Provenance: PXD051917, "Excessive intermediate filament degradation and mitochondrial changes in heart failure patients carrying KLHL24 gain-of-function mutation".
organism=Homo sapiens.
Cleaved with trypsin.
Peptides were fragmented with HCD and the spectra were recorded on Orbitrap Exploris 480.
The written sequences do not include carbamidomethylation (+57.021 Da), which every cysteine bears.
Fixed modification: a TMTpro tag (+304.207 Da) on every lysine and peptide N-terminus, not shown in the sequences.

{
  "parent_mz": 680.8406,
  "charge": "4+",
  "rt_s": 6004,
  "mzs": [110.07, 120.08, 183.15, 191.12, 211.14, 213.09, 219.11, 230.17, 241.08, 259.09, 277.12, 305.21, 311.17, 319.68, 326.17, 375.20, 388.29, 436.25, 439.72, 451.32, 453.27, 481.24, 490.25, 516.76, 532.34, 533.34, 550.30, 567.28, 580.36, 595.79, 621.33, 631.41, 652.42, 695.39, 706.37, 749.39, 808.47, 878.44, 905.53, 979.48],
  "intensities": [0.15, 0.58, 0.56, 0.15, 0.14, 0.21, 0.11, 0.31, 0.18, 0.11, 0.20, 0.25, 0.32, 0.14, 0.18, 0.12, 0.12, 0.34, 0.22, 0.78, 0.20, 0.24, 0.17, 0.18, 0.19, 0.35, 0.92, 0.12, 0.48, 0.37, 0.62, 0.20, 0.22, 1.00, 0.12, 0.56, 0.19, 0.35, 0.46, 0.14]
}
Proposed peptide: MNAQETATGMAFEEPIDEK
ID confidence: 0.99
Matched intensity: 69%
Cleavages seen: 11 of 18
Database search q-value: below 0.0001
From protein: 17S U2 SnRNP complex component HTATSF1 (HTATSF1, O43719)
Precursor neutral mass: 2719.333 Da
Order taken from the database: A7-E14
Peak labels: 120.08 immonium F | 183.15 int PI-CO | 191.12 int AF-CO | 211.14 int PI | 219.11 int AF | 241.08 int EE-H2O | 259.09 int EE | 277.12 int FE | 305.21 whole tag | 326.17 int PID | 436.25 b1 | 451.32 y1 | 453.27 y5++ | 550.30 b2 | 580.36 y2 | 621.33 b3 | 695.39 y3 | 749.39 b4 | 808.47 y4 | 878.44 b5 | 905.53 y5 | 979.48 b6